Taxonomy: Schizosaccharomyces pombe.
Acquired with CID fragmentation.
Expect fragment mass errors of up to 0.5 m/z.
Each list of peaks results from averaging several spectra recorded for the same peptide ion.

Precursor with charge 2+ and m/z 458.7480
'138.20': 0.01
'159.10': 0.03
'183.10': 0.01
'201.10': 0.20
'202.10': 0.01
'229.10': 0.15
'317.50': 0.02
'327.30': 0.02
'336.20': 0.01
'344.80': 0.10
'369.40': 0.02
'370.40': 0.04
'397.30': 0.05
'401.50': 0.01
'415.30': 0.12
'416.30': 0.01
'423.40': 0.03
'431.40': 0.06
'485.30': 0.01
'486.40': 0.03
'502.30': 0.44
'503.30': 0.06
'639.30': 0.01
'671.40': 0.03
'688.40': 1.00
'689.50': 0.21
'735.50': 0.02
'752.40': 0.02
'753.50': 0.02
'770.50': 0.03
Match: DLWANGIK
Conf.: 99%
Lower-ranked matches: none
Modified residues: none
Calculated mass: 915.4814 Da
Share of listed intensity explained: 92%
Backbone bonds with an ion: 5 of 7
From protein: Histidine--tRNA ligase, mitochondrial (hts1, O43011)
Order not fixed by the main ion series: D1-L2, G6-I7
What each peak is: 317.50 = y_3; 431.40 = y_4; 502.30 = y_5; 688.40 = y_6; 344.80 = y_6++; 229.10 = b_2; 415.30 = b_3; 486.40 = b_4; 770.50 = b_7; 671.40 = y_6-NH3; 397.30 = b_3-H2O; 753.50 = b_7-NH3; 201.10 = a_2; 159.10 = imm W; 416.30 = b_3 isotope; 503.30 = y_5 isotope; 689.50 = y_6 isotope